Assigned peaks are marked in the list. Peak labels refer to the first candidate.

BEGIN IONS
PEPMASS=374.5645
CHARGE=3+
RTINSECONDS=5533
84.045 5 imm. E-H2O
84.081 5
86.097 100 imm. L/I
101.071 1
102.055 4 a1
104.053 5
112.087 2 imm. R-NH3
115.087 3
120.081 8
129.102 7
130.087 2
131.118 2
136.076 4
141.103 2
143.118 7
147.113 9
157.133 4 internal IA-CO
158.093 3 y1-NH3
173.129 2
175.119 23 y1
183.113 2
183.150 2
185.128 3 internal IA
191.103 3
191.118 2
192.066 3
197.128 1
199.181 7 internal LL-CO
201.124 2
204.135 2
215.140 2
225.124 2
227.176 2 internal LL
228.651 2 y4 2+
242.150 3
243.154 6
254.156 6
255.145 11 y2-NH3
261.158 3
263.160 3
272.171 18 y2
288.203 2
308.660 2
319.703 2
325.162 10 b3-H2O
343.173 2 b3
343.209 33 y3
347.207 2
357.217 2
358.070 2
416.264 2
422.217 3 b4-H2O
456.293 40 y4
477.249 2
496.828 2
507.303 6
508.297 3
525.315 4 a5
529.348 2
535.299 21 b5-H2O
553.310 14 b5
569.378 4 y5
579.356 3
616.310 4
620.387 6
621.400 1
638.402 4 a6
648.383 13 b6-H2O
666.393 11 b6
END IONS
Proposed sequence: EGRPLLIAPR (99%)
Mods: none
Chemical formula: C50H88N16O13
Share of listed intensity explained: 71%
Cleavages seen: 6 of 9
Stretches of unproven order: E1-R3, P4-L5

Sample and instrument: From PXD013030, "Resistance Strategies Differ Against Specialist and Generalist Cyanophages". Peptides were produced with trypsin as the protease. Measured on Q Exactive (HCD).